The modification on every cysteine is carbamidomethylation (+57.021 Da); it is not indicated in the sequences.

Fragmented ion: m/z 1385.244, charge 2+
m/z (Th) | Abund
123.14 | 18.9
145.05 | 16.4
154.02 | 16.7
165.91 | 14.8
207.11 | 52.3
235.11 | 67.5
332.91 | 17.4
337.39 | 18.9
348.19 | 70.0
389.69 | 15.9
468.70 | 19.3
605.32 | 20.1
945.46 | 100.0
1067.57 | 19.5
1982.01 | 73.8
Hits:
1) SFLVANGVPQSQLELIKPQDTTGAAGK	0.60
2) none of these	0.40
Precursor neutral mass: 2768.473 Da
Identified fragments: y7 (605.32), y10 (945.46), b2 (235.11), b3 (348.19), a2 (207.11)

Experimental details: Digest: trypsin. MS instrument: Q Exactive. Processing: isotope clusters collapsed and converted to charge 1; other peaks left as measured.